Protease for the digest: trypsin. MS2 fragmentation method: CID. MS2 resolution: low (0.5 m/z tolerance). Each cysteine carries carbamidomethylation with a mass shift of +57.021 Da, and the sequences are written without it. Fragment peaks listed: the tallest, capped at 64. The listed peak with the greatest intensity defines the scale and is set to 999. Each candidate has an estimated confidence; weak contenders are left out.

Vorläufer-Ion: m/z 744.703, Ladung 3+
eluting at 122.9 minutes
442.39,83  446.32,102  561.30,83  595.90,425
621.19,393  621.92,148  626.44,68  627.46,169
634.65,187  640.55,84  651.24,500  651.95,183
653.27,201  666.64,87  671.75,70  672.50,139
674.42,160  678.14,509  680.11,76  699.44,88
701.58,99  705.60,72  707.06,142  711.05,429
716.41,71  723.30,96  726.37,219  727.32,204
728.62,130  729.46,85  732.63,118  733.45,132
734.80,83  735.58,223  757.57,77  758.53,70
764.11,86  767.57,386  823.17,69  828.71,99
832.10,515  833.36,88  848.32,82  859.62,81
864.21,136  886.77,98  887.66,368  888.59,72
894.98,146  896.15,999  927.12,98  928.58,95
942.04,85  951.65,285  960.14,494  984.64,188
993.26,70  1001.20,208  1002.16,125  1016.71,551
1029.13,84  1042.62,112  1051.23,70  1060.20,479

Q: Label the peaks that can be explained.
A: 446.32 y4, 561.30 y5 +D, 674.42 y6 +L, 595.90 y10++, 653.27 y11++ +D, 711.05 y12++ +D, 767.57 y13++ +L, 832.10 y14++ +E, 896.15 y15++ +Q, 960.14 y16++ +Q, 1016.71 y17++ +L, 678.14 y17+++, 1060.20 y18++ +S, 442.39 b4, 699.44 b6 +QE, 1042.62 b9 +LDD, 680.11 b11++ +CR, 723.30 b12++ +S, 1051.23 y18-H2O++

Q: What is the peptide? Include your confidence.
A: ISLQQELDDCRSLLDAAER
ID confidence: 99%
Close rivals: nothing close

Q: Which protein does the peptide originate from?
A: Paramyosin (CGI_10001653, K1QTC1), residues 659 to 677.

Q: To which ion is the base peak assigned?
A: m/z 896.15, ion y15++, the last 15 residues (QELDDCRSLLDAAER), charge 2+.

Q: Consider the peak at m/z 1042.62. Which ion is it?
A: Ion: b9. m/z: 1042.62. Corresponds to the first 9 residues (ISLQQELDD), charge 1+.